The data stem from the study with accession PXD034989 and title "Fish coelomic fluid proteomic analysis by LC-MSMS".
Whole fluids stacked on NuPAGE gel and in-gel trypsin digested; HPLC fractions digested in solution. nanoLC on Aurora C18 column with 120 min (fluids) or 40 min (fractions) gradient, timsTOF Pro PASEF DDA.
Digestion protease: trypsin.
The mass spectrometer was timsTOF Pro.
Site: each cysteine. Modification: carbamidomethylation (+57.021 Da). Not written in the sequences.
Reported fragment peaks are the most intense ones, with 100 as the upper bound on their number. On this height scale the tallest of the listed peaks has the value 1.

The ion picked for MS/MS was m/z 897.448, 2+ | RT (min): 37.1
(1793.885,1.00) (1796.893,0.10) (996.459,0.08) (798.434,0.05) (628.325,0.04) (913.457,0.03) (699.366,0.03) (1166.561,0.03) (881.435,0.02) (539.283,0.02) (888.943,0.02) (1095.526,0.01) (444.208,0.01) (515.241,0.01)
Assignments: 444.208 -> b4; 515.241 -> b5; 539.283 -> y5; 628.325 -> b6; 699.366 -> b7; 798.434 -> b8; 881.435 -> y9; 888.943 -> p-17^2; 913.457 -> b9; 996.459 -> y10; 1095.526 -> y11; 1166.561 -> y12; 1793.885 -> p
Putative peptide: KEADAIAVDGGEVYTAGK 0.90
Chemical formula: C77H124N20O29 | Calculated monoisotopic mass: 1792.8843 Da | Intensity explained: 93% | Observed mass: 1792.881 Da